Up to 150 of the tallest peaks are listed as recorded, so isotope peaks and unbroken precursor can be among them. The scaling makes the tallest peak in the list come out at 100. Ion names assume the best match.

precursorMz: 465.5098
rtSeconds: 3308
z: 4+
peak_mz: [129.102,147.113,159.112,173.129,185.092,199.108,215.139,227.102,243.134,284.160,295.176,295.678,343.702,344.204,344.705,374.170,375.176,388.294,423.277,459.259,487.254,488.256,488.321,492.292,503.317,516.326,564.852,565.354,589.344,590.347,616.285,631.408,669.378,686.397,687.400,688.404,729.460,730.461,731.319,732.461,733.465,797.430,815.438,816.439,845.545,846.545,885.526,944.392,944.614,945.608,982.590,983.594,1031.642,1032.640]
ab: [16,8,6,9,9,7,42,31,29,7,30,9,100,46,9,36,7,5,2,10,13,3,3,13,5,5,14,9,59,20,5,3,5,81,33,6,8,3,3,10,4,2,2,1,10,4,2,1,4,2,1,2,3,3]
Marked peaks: y1+ (147.113), y3+ (388.294), y4+ (503.317), y5+ (631.408), y6+ (732.461), y7+ (845.545), y7++ (423.277), y8+ (944.614), y9+ (1031.642), y9++ (516.326), y10++ (564.852), b2+ (227.102), b3+ (374.170), b4+ (487.254), b6+ (731.319), y1-H2O+ (129.102), a2+ (199.108), a4+ (459.259), int PSV (284.160), b3+ 13C (375.176), b4+ 13C (488.256), y10++ 13C (565.354), y6+ 13C (733.465), y7+ 13C (846.545), y9+ 13C (1032.640)
Possible identities:
* PEFLEDPSVLTKDKLK (firm, 99%)
PTMs: none | Explained intensity: 29% | Bond coverage: 12 of 15 | From protein: Lamina-associated polypeptide 2, isoforms alpha/zeta (Tmpo, Q61033) | Organism: Mus musculus | Stretches of unproven order: P1-E2, E5-D6, K14-L15
Probable second peptide in the scan: IEPPGLFR/2 at m/z 464.77, with b2+ (243.134), y4+ (492.292), y5+ (589.344), y6+ (686.397), y7+ (815.438)

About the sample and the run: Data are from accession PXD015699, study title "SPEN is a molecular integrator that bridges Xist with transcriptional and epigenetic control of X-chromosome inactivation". Sample organism: Mus musculus. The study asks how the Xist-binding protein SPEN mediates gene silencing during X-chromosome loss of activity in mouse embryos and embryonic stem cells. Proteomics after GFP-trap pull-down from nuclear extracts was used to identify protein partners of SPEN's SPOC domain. Sample conditions: material: nuclear extract; extract: GFP-trap immunoprecipitate. enzyme=trypsin. Tandem mass spectra were obtained on Q Exactive HF-X by means of HCD fragmentation.